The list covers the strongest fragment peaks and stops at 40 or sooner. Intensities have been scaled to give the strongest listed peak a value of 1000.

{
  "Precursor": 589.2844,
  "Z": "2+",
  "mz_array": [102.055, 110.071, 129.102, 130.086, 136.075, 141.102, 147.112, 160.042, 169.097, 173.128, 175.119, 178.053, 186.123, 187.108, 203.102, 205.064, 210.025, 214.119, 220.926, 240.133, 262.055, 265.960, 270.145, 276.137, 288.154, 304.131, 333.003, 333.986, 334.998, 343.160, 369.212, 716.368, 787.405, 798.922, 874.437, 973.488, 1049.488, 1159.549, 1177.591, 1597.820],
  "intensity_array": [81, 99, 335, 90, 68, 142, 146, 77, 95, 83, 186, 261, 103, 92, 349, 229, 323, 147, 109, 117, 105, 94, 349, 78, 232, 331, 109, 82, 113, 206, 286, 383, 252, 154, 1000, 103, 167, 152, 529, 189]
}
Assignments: imm(E) = 102.055 | y1 = 175.119 | b2 = 205.064 | b3-CH4SO = 240.133 | a3 = 276.137 | b3 = 304.131 | y7 = 716.368 | y8 = 787.405 | y9 = 874.437
ID: M[Oxidation]GVSAGANIGER
Confidence: 0.90
Chemical formula: C46H80N16O18S
Bond coverage: 5 of 11
Precursor neutral mass: 1176.554 Da

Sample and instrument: Digested with trypsin. Processing: isotope clusters collapsed and converted to charge 1; other peaks left as measured.